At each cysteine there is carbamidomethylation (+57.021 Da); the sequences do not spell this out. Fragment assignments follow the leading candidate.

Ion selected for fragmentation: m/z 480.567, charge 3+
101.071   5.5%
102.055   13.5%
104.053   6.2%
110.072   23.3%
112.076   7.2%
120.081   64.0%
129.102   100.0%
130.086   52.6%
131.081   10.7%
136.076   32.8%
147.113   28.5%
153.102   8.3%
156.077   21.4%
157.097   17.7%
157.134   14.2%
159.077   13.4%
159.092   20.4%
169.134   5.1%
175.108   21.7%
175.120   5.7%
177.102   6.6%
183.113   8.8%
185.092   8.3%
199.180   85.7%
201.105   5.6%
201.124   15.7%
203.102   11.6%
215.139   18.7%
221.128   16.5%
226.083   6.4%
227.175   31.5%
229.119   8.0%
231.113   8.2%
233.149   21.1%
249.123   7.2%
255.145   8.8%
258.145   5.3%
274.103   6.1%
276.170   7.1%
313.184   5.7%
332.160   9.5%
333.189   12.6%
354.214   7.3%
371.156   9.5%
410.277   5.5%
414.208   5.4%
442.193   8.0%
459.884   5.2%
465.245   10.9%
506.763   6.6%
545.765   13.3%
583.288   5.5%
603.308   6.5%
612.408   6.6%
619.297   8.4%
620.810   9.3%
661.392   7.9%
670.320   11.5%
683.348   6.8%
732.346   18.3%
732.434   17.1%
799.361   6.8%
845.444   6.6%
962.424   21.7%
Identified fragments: [(147.113, "y1"), (333.189, "y2"), (583.288, "y4"), (670.320, "y5"), (799.361, "y6"), (962.424, "y7"), (545.765, "y8(2+)"), (619.297, "y9(2+)"), (203.102, "b2"), (129.102, "y1-H2O"), (130.086, "y1-NH3"), (185.092, "b2-H2O"), (332.160, "b3-H2O"), (175.108, "a2"), (102.055, "imm. E"), (120.081, "imm. F"), (136.076, "imm. Y"), (159.092, "imm. W")]
Best candidate: TTFKYESSYWK (99%)
Mods: none
Formula: C69H94N14O20
Backbone bonds with an ion: 8 of 10
Protein: Fibrinogen C-terminal domain-containing protein (NEMVEDRAFT_v1g248548, A7T1U4)
Residues: 431-441
Taxon: Nematostella vectensis
Precursor neutral mass: 1438.679 Da

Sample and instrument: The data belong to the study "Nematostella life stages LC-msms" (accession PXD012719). Species sampled: Nematostella vectensis. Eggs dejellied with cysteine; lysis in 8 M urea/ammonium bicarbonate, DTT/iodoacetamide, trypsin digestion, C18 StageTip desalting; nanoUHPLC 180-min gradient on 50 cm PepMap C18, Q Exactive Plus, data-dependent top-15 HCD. The sample was digested using trypsin. Fragmentation type: HCD.